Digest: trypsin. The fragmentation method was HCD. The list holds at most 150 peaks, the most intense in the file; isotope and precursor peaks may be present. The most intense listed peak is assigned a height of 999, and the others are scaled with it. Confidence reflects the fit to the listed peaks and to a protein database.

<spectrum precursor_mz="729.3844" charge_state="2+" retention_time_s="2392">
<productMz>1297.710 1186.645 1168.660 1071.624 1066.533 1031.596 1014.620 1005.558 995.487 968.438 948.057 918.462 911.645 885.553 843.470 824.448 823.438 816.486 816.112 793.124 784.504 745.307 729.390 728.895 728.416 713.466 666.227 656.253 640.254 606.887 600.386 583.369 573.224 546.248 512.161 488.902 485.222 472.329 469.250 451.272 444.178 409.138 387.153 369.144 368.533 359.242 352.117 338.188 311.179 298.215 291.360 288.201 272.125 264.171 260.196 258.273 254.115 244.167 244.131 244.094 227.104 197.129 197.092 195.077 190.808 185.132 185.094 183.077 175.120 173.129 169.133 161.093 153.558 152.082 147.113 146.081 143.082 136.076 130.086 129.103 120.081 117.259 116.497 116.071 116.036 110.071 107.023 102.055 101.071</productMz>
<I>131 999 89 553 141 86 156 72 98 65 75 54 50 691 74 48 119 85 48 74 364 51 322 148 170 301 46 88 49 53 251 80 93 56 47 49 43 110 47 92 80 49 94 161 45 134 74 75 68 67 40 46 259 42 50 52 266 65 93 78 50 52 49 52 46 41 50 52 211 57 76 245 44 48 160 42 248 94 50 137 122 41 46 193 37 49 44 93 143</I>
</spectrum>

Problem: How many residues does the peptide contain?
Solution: 13 residues.

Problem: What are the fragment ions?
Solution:
| m/z | ion |
|---|---|
| 175.120 | y1 +R |
| 288.201 | y2 +I |
| 359.242 | y3 +A |
| 472.329 | y4 +L |
| 600.386 | y5 +Q |
| 713.466 | y6 +L |
| 784.504 | y7 +A |
| 885.553 | y8 +T |
| 1014.620 | y9 +E |
| 1071.624 | y10 +G |
| 1186.645 | y11 +D |
| 272.125 | b2 +(+42.01)-TQ |
| 387.153 | b3 +D |
| 444.178 | b4 +G |
| 573.224 | b5 +E |
| 745.307 | b7 +TA |
| 583.369 | y5-NH3 |
| 1168.660 | y11-H2O |
| 254.115 | b2-H2O |
| 369.144 | b3-H2O |
| 656.253 | b6-H2O |
| 968.438 | b9-H2O |
| 116.071 | a1 |
| 244.131 | a2 |
| 729.390 | parent 2+ |
| 244.094 | internal QD |
| 298.215 | internal LAI |
| 101.071 | Q immonium |
| 102.055 | E immonium |

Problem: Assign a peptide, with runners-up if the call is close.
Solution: (+42.01)-TQDGETALQLAIR
Estimated confidence: 0.99
Other contenders: none

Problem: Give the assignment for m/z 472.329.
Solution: That peak, m/z 472.329, is y4: the last 4 residues (LAIR), charge 1+.

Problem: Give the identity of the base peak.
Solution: Peak m/z 1186.645 -> y11: the last 11 residues (DGETALQLAIR), charge 1+.

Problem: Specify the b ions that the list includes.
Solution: b2, b3, b4, b5 and b7.